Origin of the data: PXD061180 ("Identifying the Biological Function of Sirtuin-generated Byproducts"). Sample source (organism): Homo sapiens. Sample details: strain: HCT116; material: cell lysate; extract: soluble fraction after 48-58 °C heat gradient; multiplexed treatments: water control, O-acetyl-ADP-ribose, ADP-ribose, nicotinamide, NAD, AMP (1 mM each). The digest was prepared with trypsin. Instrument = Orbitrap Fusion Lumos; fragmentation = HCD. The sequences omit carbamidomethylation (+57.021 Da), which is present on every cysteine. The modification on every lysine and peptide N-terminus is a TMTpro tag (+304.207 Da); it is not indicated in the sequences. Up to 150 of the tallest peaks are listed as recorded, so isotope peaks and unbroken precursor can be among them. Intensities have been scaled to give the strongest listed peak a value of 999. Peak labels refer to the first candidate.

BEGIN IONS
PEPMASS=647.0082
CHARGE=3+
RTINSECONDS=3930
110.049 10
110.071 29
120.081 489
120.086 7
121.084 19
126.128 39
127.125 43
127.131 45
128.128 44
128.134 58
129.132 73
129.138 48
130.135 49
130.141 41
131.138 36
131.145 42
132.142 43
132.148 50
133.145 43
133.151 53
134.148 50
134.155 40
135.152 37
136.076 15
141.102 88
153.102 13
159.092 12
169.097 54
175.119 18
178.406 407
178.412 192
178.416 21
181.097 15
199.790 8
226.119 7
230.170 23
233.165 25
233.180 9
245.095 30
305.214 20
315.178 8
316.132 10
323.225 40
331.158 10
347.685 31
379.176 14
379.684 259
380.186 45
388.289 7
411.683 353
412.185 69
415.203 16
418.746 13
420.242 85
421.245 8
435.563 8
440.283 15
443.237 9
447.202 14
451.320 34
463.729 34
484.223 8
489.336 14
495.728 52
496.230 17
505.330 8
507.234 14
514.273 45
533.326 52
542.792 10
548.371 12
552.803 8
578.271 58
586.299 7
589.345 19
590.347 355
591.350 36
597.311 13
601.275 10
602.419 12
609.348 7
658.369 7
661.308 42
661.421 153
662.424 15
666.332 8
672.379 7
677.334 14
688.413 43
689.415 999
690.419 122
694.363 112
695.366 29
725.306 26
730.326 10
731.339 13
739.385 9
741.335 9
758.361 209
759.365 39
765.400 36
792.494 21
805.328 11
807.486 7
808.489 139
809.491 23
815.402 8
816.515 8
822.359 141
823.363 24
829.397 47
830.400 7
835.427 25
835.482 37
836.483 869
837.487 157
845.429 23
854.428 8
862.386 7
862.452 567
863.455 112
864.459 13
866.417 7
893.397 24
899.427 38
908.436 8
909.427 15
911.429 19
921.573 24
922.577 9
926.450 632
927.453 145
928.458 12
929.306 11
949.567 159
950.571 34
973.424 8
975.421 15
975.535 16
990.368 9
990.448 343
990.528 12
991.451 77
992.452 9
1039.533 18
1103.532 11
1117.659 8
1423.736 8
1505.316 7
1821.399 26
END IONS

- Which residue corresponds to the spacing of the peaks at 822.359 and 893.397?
  The observed gap, 71.038, agrees with the residue mass of alanine (A), 71.037.

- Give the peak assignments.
  y1 at 175.119; y3 at 379.176; y4 at 507.234; y5 at 578.271; y6 at 725.306; y7 at 822.359; y7(2+) at 411.683; y8 at 893.397; y8(2+) at 447.202; y9 at 990.448; y9(2+) at 495.728; y10 at 1103.532; b1 at 420.242; b2 at 533.326; b3 at 590.347; b4 at 689.415; b5 at 836.483; b6 at 949.567; b8 at 1117.659; y3-CH4SO at 315.178; y4-CH4SO at 443.237; y5-CH4SO at 514.273; y6-CH4SO at 661.308; y7-CH4SO at 758.361; y7-NH3 at 805.328; y7-CH4SO(2+) at 379.684; y8-CH4SO at 829.397; y8-CH4SO(2+) at 415.203; y9-CH4SO at 926.450; y9-NH3 at 973.424; y9-CH4SO(2+) at 463.729; y10-CH4SO at 1039.533; a2 at 505.330; a4 at 661.421; a5 at 808.489; a6 at 921.573; internal PA-CO at 141.102; internal PA at 169.097; internal PM[Oxidation] at 245.095; internal APM[Oxidation] at 316.132; internal PAPM[Oxidation]A at 484.223; imm(F) at 120.081; whole tag at 305.214; tag reporter at 126.128; tag reporter at 127.125; tag reporter at 127.131; tag reporter at 128.128; tag reporter at 128.134; tag reporter at 129.132; tag reporter at 129.138; tag reporter at 130.135; tag reporter at 130.141; tag reporter at 131.138; tag reporter at 131.145; tag reporter at 132.142; tag reporter at 132.148; tag reporter at 133.145; tag reporter at 133.151; tag reporter at 134.148; tag reporter at 134.155; tag reporter at 135.152; imm(F)+i at 121.084; y7-CH4SO(2+)+i at 380.186; y7(2+)+i at 412.185; b1+i at 421.245; y9(2+)+i at 496.230; b3+i at 591.350; a4+i at 662.424; b4+i at 690.419; y7-CH4SO+i at 759.365; a5+i at 809.491; y7+i at 823.363; y8-CH4SO+i at 830.400; b5+i at 837.487; a6+i at 922.577; y9-CH4SO+i at 927.453; y9-CH4SO+2i at 928.458; b6+i at 950.571; y9+i at 991.451; y9+2i at 992.452

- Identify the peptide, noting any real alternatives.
  * DLGVFIPAPM[Oxidation]AQGM[Oxidation]R (0.99)

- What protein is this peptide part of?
  Eukaryotic translation initiation factor 4 gamma 2 (EIF4G2, P78344), residues 333 to 347.

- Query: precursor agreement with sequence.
  The calculated m/z comes out at 647.0082, for an error of 0.0 ppm.

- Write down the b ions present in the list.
  b1, b2, b3, b4, b5, b6 and b8.

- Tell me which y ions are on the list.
  y1, y3, y4, y5, y6, y7, y8, y9 and y10.